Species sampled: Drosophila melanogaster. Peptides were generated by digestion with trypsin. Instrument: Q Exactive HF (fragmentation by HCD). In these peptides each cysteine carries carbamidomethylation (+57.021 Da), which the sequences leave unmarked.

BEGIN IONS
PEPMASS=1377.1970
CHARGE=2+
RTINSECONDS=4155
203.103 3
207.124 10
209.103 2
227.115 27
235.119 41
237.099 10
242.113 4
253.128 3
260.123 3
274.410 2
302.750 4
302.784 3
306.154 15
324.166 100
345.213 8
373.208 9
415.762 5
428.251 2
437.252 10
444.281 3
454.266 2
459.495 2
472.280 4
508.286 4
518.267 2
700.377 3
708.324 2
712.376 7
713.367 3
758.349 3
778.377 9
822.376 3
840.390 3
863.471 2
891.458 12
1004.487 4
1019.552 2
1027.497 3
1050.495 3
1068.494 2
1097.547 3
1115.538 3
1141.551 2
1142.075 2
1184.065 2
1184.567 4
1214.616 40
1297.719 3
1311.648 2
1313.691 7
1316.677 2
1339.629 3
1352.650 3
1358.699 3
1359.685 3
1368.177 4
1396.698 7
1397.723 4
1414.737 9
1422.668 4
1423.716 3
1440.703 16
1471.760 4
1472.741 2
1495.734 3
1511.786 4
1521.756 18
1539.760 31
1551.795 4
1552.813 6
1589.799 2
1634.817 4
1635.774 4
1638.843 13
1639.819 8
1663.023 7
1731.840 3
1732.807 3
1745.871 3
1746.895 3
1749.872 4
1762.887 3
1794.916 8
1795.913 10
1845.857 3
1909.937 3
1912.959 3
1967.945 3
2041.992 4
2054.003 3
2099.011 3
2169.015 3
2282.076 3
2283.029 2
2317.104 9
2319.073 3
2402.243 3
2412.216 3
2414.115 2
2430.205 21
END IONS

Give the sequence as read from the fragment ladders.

The precursor ion at m/z 1377.1970 carries charge 2+, so its neutral mass is 2752.379 Da.

y ladder, starting at 19.018 for water plus a proton, read from the C-terminus:
y2 227.115: +208.097 = possibly A + H
y3 324.166: +97.051 = P
y4 437.252: +113.086 = L/I
y5 508.286: +71.034 = A
y7 712.376: +204.090 = possibly F + G
y9 1004.487: +292.111 = possibly E + Y
y11 1214.616: +210.129 = possibly L/I + P
y12 1313.691: +99.075 = V
y13 1414.737: +101.046 = T
y14 1551.795: +137.058 = H
y15 1638.843: +87.048 = S
y17 1794.916: +156.073 = possibly G + V
y18 1909.937: +115.021 = D
y20 2054.003: +144.066 = possibly G + S
y21 2169.015: +115.012 = D
From the final y ion to the whole peptide (MH+): 584.37 = an unassigned stretch

Reading from the N-terminal end, the b series starts at a proton (1.007):
b2 203.103: +202.096 = possibly A + M, or T + T
b3 260.123: +57.020 = G
b4 373.208: +113.085 = L/I
b5 472.280: +99.072 = V
b7 700.377: +228.097 = possibly D + L/I, or E + V, or M + P, or N + N
b 1115.538: +415.161 = an unassigned stretch
b 1339.629: +224.091 = possibly H + S
b 1539.760: +200.131 = possibly L/I + S, or T + V
b 1912.959: +373.199 = an unassigned stretch
b 2041.992: +129.033 = E
b 2099.011: +57.019 = G
b 2317.104: +218.093 = possibly A + F
b 2430.205: +113.101 = L/I
Taking water and the last b ion from MH+ leaves 305.17 = an unassigned stretch

From b 472.280, y 2169.015 and the neutral mass: 113.10 = L/I
From b 1912.959, y 1004.487 and the neutral mass: 163.05 = Y
From b 2099.011, y 508.286 and the neutral mass: 147.10 = F

Sequence with mass gaps: <gap 202.096>GLVLD<gap 144.066>D<gap 156.073>SHTV<gap 210.129>YEGFALP<gap 208.097>. Each L may be isoleucine.

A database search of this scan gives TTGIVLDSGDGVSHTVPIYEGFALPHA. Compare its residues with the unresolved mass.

TT weighs 202.095, for the gap of 202.096.
SG weighs 144.053, for the gap of 144.066.
GV weighs 156.090, for the gap of 156.073.
PI weighs 210.137, for the gap of 210.129.
HA weighs 208.096, for the gap of 208.097.
Its calculated mass is 2752.371 Da, and the precursor gives 2752.379.

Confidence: confident
Matched peaks: [(227.115, "y2"), (324.166, "y3"), (437.252, "y4"), (508.286, "y5"), (712.376, "y7"), (1004.487, "y9"), (1214.616, "y11"), (1313.691, "y12"), (1414.737, "y13"), (1551.795, "y14"), (1638.843, "y15"), (1794.916, "y17"), (1909.937, "y18"), (2054.003, "y20"), (1027.497, "y20^2"), (2169.015, "y21"), (2282.076, "y22"), (1141.551, "y22^2"), (203.103, "b2"), (260.123, "b3"), (373.208, "b4"), (472.280, "b5"), (700.377, "b7"), (1115.538, "b12"), (1339.629, "b14"), (1440.703, "b15"), (1539.760, "b16"), (1749.872, "b18"), (1912.959, "b19"), (2041.992, "b20"), (2099.011, "b21"), (2317.104, "b23"), (2430.205, "b24"), (209.103, "y2-H2O"), (306.154, "y3-H2O"), (1396.698, "y13-H2O"), (242.113, "b3-H2O"), (454.266, "b5-H2O"), (1097.547, "b12-H2O"), (1184.567, "b13-H2O"), (1422.668, "b15-H2O"), (1521.756, "b16-H2O"), (2412.216, "b24-H2O"), (345.213, "a4"), (444.281, "a5"), (1311.648, "a14"), (1368.177, "precursor-H2O^2"), (207.124, "int PH-CO"), (235.119, "int PH"), (1795.913, "y17+i")]